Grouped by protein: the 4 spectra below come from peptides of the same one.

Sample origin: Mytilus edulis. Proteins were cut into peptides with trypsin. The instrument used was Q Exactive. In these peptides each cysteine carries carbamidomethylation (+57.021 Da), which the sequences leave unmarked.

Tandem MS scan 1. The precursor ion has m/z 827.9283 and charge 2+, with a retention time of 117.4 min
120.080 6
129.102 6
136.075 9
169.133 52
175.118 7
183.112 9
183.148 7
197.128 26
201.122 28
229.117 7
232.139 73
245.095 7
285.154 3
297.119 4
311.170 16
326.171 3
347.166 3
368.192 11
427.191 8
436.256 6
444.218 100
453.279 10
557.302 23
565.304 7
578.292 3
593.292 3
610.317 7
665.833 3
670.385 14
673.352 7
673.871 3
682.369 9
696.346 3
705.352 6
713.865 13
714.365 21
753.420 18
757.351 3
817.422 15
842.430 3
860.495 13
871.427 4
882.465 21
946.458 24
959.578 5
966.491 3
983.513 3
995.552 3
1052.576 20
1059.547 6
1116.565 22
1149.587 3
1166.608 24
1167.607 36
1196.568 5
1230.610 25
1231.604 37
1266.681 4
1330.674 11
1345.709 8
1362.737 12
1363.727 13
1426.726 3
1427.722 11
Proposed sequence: EVPVNGLEM(+15.99)LLPDGR
Match confidence: 99%
Peak assignments: y4 (444.218); y2 (232.139); int(VP-CO) (169.133); y11 isotope (1231.604); a2 (201.122); int(VP) (197.128); y11 (1230.610); y11-CH4SO (1166.608); y8 (946.458); y5 (557.302); y10 (1116.565); y13++ isotope (714.365); y8-CH4SO (882.465); y7-CH4SO (753.420); int(PVN) (311.170); y7 (817.422); y6 (670.385); y13++ (713.865); y13-CH4SO (1362.737); int(PVNG) (368.192); y4-NH3 (427.191); y1 (175.118); b2 (229.117); int(PVNGLE) (610.317); y13-NH3++ (705.352); y9 (1059.547); b6-H2O (578.292); y9-CH4SO (995.552); y13 (1426.726); int(NGL) (285.154); b3 (326.171); y3 (347.166)

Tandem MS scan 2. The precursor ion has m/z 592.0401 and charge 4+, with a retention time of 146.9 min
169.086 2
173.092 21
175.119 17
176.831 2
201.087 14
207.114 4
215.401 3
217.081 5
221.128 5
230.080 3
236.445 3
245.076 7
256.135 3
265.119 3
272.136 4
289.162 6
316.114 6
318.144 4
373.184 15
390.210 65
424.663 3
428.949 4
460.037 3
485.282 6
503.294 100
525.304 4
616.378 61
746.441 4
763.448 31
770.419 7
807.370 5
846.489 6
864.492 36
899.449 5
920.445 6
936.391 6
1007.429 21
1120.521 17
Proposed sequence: AEDESFKEALM(+15.99)AYTFLLTNR
Match confidence: 99%
Peak assignments: y4 (503.294); y3 (390.210); y5 (616.378); y7 (864.492); y6 (763.448); a2 (173.092); b9 (1007.429); b10 (1120.521); y1 (175.119); y3-NH3 (373.184); b2 (201.087); int(ED) (245.076); y4-H2O (485.282); b3 (316.114); b8 (936.391); y2 (289.162); y7-H2O (846.489); int(ES) (217.081); y2-NH3 (272.136); int(YT) (265.119)

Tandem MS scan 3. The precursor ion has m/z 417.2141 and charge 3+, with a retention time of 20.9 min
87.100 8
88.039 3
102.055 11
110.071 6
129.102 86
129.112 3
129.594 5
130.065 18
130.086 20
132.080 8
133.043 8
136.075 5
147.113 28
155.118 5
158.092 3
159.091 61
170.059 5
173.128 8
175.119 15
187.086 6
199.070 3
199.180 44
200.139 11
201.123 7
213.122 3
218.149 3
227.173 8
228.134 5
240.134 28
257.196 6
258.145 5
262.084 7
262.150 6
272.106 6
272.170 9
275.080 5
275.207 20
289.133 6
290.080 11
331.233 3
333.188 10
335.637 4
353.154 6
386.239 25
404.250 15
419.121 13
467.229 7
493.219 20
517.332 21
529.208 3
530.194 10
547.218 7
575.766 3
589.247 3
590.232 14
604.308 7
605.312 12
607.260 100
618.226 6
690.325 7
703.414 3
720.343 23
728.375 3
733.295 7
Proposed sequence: KCEEWIEKK
Match confidence: 99%
Peak assignments: y1-H2O (129.102); W immonium (159.091); y1 (147.113); y3-H2O (386.239); y4 (517.332); y1-NH3 (130.086); y2 (275.207); y3 (404.250); int(CEE) (419.121); E immonium (102.055); b4-NH3 (530.194); C(cam) immonium (133.043); b4 (547.218); b5 (733.295); y2-H2O (257.196); b2 (289.133); b2-NH3 (272.106); y2-NH3++ (129.594); b4-H2O (529.208); y5 (703.414)

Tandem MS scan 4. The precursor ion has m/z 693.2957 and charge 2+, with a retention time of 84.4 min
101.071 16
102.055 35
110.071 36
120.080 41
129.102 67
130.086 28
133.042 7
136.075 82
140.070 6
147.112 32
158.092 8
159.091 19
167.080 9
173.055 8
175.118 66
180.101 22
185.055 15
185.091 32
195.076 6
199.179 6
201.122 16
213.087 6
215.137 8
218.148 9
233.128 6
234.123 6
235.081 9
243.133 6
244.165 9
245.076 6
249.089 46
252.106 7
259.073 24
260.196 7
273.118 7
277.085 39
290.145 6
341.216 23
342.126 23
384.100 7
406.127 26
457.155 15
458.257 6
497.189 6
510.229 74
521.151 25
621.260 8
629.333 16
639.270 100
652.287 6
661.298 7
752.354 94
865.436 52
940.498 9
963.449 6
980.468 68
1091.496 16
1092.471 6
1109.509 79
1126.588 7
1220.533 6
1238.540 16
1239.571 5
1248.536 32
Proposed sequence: M(+15.99)EEDLLEGYDR
Match confidence: 99%
Peak assignments: y5 (639.270); y6 (752.354); Y immonium (136.075); y9 (1109.509); y4 (510.229); y8 (980.468); y1 (175.118); y7 (865.436); a2 (249.089); b2 (277.085); E immonium (102.055); b3 (406.127); b4 (521.151); b2-H2O (259.073); b3-CH4SO (342.126); y10 (1238.540); y9-H2O (1091.496); b4-CH4SO (457.155); y1-NH3 (158.092); int(LE-CO) (215.137); y5-H2O (621.260); precursor-CH4SO++ (661.298); y2-NH3 (273.118); y9-NH3 (1092.471); y10-H2O (1220.533); b2-CH4SO (213.087); int(ED) (245.076); int(LE) (243.133); y2 (290.145); y8-NH3 (963.449)

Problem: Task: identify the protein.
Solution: Transmembrane protein 143 (MEDL_32206, A0A8S3SL11).

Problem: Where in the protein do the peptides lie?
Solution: EVPVNGLEMLLPDGR (262-276), AEDESFKEALMAYTFLLTNR (366-385), KCEEWIEKK (412-420), MEEDLLEGYDR (472-482).

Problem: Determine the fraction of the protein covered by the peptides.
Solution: 55 of 505 amino acid residues (11%).